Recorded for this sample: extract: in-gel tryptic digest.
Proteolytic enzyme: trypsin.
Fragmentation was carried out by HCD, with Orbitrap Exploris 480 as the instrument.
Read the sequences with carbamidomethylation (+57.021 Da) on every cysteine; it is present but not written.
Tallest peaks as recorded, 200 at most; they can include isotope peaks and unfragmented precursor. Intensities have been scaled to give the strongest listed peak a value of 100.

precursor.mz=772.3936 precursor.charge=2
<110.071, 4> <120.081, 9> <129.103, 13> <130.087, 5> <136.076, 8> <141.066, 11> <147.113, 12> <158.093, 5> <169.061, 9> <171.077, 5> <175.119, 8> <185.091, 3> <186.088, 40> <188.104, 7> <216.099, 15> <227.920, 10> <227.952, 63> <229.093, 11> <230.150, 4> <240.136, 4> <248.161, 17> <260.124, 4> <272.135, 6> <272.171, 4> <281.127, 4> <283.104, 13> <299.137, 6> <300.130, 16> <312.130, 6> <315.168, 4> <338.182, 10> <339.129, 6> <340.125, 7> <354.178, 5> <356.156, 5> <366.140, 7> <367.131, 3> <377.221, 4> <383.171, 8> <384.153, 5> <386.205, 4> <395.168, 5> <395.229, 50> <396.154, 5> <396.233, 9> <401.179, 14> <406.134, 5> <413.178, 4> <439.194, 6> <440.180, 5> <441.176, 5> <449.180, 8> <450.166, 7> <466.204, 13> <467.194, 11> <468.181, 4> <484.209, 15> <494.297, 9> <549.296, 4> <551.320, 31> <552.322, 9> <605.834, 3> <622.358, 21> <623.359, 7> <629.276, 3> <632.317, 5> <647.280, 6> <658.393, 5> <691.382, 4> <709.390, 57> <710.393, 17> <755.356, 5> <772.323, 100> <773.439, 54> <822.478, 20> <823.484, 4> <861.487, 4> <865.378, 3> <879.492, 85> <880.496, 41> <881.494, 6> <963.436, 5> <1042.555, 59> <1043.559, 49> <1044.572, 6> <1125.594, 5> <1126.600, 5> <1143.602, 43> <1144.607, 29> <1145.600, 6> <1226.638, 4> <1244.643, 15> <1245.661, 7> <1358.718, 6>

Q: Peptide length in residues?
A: Length: 15 residues.

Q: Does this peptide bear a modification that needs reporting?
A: Modifications to report: none.

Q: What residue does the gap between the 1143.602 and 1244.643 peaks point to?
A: Spacing 101.041 -> threonine (T), residue mass 101.048.

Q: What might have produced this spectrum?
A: ANNTTYGLSAGVFTK
ID confidence: high, 99%

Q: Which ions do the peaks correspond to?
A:
147.11: y1
248.16: y2
395.23: y3
494.30: y4
551.32: y5
622.36: y6
709.39: y7
822.48: y8
879.49: y9
1042.56: y10
1143.60: y11
1244.64: y12
186.09: b2
300.13: b3
401.18: b4
129.10: y1-H2O
130.09: y1-NH3
230.15: y2-H2O
377.22: y3-H2O
691.38: y7-H2O
861.49: y9-H2O
1125.59: y11-H2O
1226.64: y12-H2O
169.06: b2-NH3
283.10: b3-NH3
383.17: b4-H2O
384.15: b4-NH3
484.21: b5-H2O
647.28: b6-H2O
158.09: a2
272.14: a3
188.10: internal NT-CO
216.10: internal NT
229.09: internal NN
315.17: internal SAGV
120.08: F immonium
136.08: Y immonium
396.23: y3 isotope
552.32: y5 isotope
623.36: y6 isotope
710.39: y7 isotope
823.48: y8 isotope
880.50: y9 isotope
881.49: y9 2nd isotope
1043.56: y10 isotope
1126.60: y11-H2O isotope
1144.61: y11 isotope

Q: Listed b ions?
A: b2, b3 and b4.

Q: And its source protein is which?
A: aldehyde dehydrogenase (NAD(+)) (GW7_17324, G5AS28, Heterocephalus glaber), residues 421 to 435; the same sequence is also encoded elsewhere (other genes: 1).

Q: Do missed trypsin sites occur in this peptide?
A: It has none.

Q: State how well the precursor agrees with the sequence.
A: Theory gives m/z 772.3912; the error is then +3.1 ppm.